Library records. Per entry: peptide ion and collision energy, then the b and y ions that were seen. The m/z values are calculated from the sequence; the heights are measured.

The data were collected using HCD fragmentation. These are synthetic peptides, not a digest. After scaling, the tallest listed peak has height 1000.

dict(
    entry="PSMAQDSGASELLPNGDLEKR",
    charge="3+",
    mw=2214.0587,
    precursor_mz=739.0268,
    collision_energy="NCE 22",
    mz=np.array([175.119, 185.092, 303.214, 316.133, 387.170, 464.746, 515.228, 521.288, 545.341, 577.830, 630.255, 685.867, 717.389, 721.386, 749.897, 793.413, 831.432, 845.346, 850.926, 914.955, 928.485, 932.378, 950.474, 1015.994, 1041.569, 1059.510, 1061.420, 1174.505, 1287.589]),
    intensity=np.array([30, 168, 92, 83, 128, 1000, 119, 140, 20, 35, 87, 56, 40, 53, 76, 166, 44, 58, 166, 173, 956, 19, 211, 203, 73, 114, 220, 203, 145]),
    ann=["y1", "b2", "y2", "b3", "b4", "y8²⁺", "b5", "y9²⁺", "y4", "y10²⁺", "b6", "y12²⁺", "y6", "y13²⁺", "y14²⁺", "y15²⁺", "y7", "b9", "y16²⁺", "y17²⁺", "y8", "b10", "y18²⁺", "y19²⁺", "y9", "y20²⁺", "b11", "b12", "b13"]
)

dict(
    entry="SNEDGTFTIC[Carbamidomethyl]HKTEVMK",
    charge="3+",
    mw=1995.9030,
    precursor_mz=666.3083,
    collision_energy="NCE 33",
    mz=np.array([147.113, 202.082, 278.153, 331.125, 377.222, 506.264, 516.752, 607.312, 623.818, 697.352, 735.407, 776.387, 833.900, 872.466, 1032.496, 1145.581, 1246.628]),
    intensity=np.array([710, 1000, 443, 83, 108, 109, 122, 231, 396, 532, 111, 672, 426, 322, 425, 120, 113]),
    ann=["y1", "b2", "y2", "b3", "y3", "y4", "y8²⁺", "y5", "y10²⁺", "y11²⁺", "y6", "y13²⁺", "y14²⁺", "y7", "y8", "y9", "y10"]
)

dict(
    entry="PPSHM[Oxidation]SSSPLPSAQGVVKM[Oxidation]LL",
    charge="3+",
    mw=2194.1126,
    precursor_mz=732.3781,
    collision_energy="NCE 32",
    mz=np.array([132.102, 245.186, 370.655, 392.221, 414.171, 419.204, 462.698, 519.240, 520.316, 567.766, 579.831, 619.385, 646.801, 653.271, 739.341, 775.475, 788.875, 827.335, 838.409, 1037.472, 1061.602, 1158.655, 1221.557, 1292.594]),
    intensity=np.array([98, 107, 24, 112, 172, 32, 133, 162, 309, 45, 427, 173, 32, 25, 166, 236, 116, 391, 46, 1000, 93, 238, 32, 38]),
    ann=["y1", "y2", "b7²⁺", "y3", "b8²⁺", "b4", "b9²⁺", "b10²⁺", "y4", "b11²⁺", "y11²⁺", "y5", "b13²⁺", "b6", "b15²⁺", "y7", "b16²⁺", "b8", "b17²⁺", "b10", "y10", "y11", "b12", "b13"]
)

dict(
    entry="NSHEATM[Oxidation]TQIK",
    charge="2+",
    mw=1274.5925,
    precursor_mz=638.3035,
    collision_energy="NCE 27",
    mz=np.array([147.113, 202.082, 260.197, 339.141, 468.184, 508.709, 537.766, 539.221, 565.251, 581.282, 636.339, 737.386, 808.423, 888.352, 937.466, 1016.410, 1074.525, 1129.494]),
    intensity=np.array([109, 19, 84, 125, 156, 17, 1000, 55, 15, 155, 20, 94, 241, 19, 341, 70, 55, 58]),
    ann=["y1", "b2", "y2", "b3", "b4", "b9²⁺", "y9²⁺", "b5", "b10²⁺", "y10²⁺", "y5", "y6", "y7", "b8", "y8", "b9", "y9", "b10"]
)

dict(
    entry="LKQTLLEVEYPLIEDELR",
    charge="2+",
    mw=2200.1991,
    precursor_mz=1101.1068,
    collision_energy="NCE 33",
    mz=np.array([175.119, 242.186, 288.203, 370.245, 417.246, 471.293, 532.273, 584.377, 661.315, 697.461, 774.399, 826.503, 887.483, 925.572, 984.536, 1044.565, 1054.614, 1147.599, 1217.678, 1276.642, 1375.710, 1504.753, 1617.837, 1730.921, 1831.969, 1960.027]),
    intensity=np.array([143, 284, 236, 387, 428, 210, 195, 311, 148, 197, 100, 149, 65, 104, 1000, 38, 88, 737, 63, 864, 884, 984, 882, 287, 272, 63]),
    ann=["y1", "b2", "y2", "b3", "y3", "b4", "y4", "b5", "y5", "b6", "y6", "b7", "y7", "b8", "y8", "y17²⁺", "b9", "y9", "b10", "y10", "y11", "y12", "y13", "y14", "y15", "y16"]
)

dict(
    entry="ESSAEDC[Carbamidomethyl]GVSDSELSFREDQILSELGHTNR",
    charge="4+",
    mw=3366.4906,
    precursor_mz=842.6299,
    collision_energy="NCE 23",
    mz=np.array([175.119, 217.082, 264.138, 289.162, 292.649, 304.114, 349.191, 375.151, 390.210, 457.228, 504.194, 513.770, 527.268, 570.312, 584.290, 619.221, 634.341, 634.654, 672.348, 697.374, 715.363, 744.373, 756.376, 779.251, 782.716, 811.726, 826.417, 834.427, 836.273, 844.749, 863.756, 907.961, 913.449, 917.100, 935.341, 951.477, 955.442, 993.437, 998.456, 1008.019, 1022.135, 1026.533, 1051.146, 1072.540, 1080.157, 1114.948, 1116.056, 1139.617, 1171.490, 1173.570, 1217.086, 1266.620, 1295.131, 1375.146, 1432.659]),
    intensity=np.array([25, 93, 22, 21, 21, 71, 40, 77, 61, 71, 83, 55, 89, 19, 277, 52, 25, 61, 46, 121, 23, 112, 17, 33, 154, 1000, 81, 35, 11, 200, 638, 46, 293, 493, 37, 115, 777, 119, 291, 101, 140, 133, 101, 32, 14, 45, 88, 20, 20, 100, 351, 51, 91, 12, 14]),
    ann=["y1", "b2", "y4²⁺", "y2", "y5²⁺", "b3", "y6²⁺", "b4", "y3", "y8²⁺", "b5", "y9²⁺", "y4", "y10²⁺", "y5", "b6", "y11²⁺", "y16³⁺", "y17³⁺", "y6", "y18³⁺", "y19³⁺", "y13²⁺", "b7", "y20³⁺", "y21³⁺", "y7", "y14²⁺", "b8", "y22³⁺", "y23³⁺", "y15²⁺", "y8", "y24³⁺", "b9", "y16²⁺", "y25³⁺", "b27³⁺", "y26³⁺", "y17²⁺", "y27³⁺", "y9", "y28³⁺", "y18²⁺", "y29³⁺", "b20²⁺", "y19²⁺", "y10", "b21²⁺", "y20²⁺", "y21²⁺", "y22²⁺", "y23²⁺", "y24²⁺", "y25²⁺"]
)

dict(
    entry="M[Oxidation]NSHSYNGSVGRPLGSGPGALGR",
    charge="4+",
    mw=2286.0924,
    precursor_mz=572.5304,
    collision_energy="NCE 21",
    mz=np.array([232.140, 285.672, 314.182, 345.224, 357.698, 425.661, 431.918, 454.172, 460.928, 473.283, 497.688, 547.222, 554.255, 570.336, 597.839, 647.373, 690.889, 714.026, 719.400, 758.852, 776.421, 830.878, 859.389, 994.368]),
    intensity=np.array([43, 485, 115, 79, 43, 135, 61, 78, 59, 150, 105, 74, 117, 113, 1000, 434, 150, 55, 301, 41, 92, 87, 343, 51]),
    ann=["y2", "y6²⁺", "y7²⁺", "y3", "y8²⁺", "b7²⁺", "y14³⁺", "b8²⁺", "y15³⁺", "y5", "b9²⁺", "b10²⁺", "b16³⁺", "y6", "y13²⁺", "y14²⁺", "y15²⁺", "y22³⁺", "y16²⁺", "b14²⁺", "y17²⁺", "b16²⁺", "b17²⁺", "b9"]
)